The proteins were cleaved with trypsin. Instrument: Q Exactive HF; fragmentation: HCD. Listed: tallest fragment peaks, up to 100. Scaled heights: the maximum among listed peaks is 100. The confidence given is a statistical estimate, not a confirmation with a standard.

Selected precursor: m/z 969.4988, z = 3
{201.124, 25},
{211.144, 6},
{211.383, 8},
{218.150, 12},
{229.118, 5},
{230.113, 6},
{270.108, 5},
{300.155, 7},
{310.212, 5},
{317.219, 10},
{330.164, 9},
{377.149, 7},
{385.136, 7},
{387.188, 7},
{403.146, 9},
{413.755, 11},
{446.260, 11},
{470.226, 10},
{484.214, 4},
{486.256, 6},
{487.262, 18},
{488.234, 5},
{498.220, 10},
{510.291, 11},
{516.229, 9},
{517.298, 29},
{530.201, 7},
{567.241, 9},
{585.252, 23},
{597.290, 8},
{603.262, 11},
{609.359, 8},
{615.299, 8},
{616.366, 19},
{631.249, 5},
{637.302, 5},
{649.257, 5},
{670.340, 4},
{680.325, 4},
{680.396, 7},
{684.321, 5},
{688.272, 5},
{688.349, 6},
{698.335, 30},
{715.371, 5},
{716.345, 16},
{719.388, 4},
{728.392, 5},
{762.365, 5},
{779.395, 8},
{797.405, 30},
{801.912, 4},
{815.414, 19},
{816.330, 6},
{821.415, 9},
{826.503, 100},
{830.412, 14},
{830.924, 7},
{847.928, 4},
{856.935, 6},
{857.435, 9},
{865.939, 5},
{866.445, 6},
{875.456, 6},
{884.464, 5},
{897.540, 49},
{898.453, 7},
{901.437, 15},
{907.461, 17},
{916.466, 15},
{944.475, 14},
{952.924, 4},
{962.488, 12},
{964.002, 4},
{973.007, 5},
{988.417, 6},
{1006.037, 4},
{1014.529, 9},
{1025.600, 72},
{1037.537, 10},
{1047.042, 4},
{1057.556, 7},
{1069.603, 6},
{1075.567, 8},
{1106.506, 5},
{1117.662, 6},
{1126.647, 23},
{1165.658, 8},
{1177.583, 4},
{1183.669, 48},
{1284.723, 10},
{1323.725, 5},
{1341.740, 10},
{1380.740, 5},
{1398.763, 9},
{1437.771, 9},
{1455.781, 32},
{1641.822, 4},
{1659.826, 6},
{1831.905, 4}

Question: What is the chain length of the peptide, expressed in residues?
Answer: A total of 31 residues.

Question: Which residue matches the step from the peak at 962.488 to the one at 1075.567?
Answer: The observed gap, 113.079, agrees with the residue mass of leucine or isoleucine (L/I), 113.084.

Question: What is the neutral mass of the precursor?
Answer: The calculation (m/z − 1.00728) × 3 returns 2905.475 Da.

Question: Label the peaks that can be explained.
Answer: y8+ at 826.503 | y11+ at 1025.600 | y9+ at 897.540 | y13+ at 1183.669 | y17+ at 1455.781 | b8-H2O+ at 797.405 | b7-H2O+ at 698.335 | y5+ at 517.298 | b2+ at 201.124 | y12+ at 1126.647 | b6-H2O+ at 585.252 | b8+ at 815.414 | y6+ at 616.366 | y21-H2O++ at 907.461 | b7+ at 716.345 | y21++ at 916.466 | b9-H2O+ at 944.475 | b9+ at 962.488 | y2+ at 218.150 | y4+ at 446.260 | b6+ at 603.262 | internal PIVAE at 510.291 | y8++ at 413.755 | b5-H2O+ at 470.226 | y3+ at 317.219 | y23-H2O++ at 1037.537 | y14+ at 1284.723 | y15+ at 1341.740 | y17-H2O+ at 1437.771 | y20-NH3++ at 857.435 | b3+ at 330.164 | y16+ at 1398.763 | y19-H2O++ at 821.415 | internal EGTD at 403.146 | b10+ at 1075.567 | internal PIVAEV at 609.359 | y13-H2O+ at 1165.658 | b4+ at 387.188 | b10-H2O+ at 1057.556 | internal TAGM(+15.99) at 377.149 | internal LEG at 300.155 | y20-H2O++ at 856.935 | a7+ at 688.349 | y19+ at 1659.826 | internal PI at 211.144 | internal TAG at 230.113 | y20++ iso1 at 866.445 | b5+ at 488.234 | y22++ at 973.007 | internal PIV at 310.212 | y21-CH4SO++ at 884.464 | y16-H2O+ at 1380.740 | y15-H2O+ at 1323.725 | y20++ at 865.939 | y17++ at 728.392 | internal DL at 229.118 | y22-H2O++ at 964.002 | y18++ at 801.912 | y17-H2O++ at 719.388 | y19-H2O+ at 1641.822

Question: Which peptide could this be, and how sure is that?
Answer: SLEGTDLVFITAGM(+15.99)GGGTGTGAAPIVAEVAK
Reliability: 0.99
Not ruled out: none

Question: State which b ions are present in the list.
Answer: b2, b3, b4, b5, b6, b7, b8, b9 and b10.

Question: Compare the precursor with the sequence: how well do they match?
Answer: Taking 969.4987 as the calculated m/z, the error equals +0.1 ppm.

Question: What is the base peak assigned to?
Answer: m/z 826.503 = y8+; the last 8 residues (PIVAEVAK), charge 1+.

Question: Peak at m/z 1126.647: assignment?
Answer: The m/z 1126.647 peak is y12+, meaning the last 12 residues (TGAAPIVAEVAK), charge 1+.